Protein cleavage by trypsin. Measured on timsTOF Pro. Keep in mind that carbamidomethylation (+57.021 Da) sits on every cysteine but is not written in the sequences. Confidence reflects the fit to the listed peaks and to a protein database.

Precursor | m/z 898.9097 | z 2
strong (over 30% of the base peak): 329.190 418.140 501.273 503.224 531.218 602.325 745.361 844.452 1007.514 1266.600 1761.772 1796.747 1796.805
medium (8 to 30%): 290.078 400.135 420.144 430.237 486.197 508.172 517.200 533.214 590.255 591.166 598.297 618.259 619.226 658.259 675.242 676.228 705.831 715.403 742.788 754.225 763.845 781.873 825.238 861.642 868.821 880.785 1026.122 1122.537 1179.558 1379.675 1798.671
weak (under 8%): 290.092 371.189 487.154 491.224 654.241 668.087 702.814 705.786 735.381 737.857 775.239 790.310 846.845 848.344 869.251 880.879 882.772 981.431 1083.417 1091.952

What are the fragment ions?
290.078 → b(2)+
329.190 → y(3)+
371.189 → int(EQI)
400.135 → b(3)-H2O+
418.140 → b(3)+
430.237 → y(4)+
501.273 → y(5)+
503.224 → a(4)+
531.218 → b(4)+
590.255 → a(5)+
602.325 → y(6)+
618.259 → b(5)+
658.259 → b(6)-NH3+
715.403 → y(7)+
745.361 → y(14)-H2O++
790.310 → b(7)+
844.452 → y(8)+
1007.514 → y(9)+
1122.537 → y(10)+
1179.558 → y(11)+
1266.600 → y(12)+
1379.675 → y(13)+
1796.805 → p+

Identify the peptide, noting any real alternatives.
CEQISGDYELTATPGR
How sure: 99%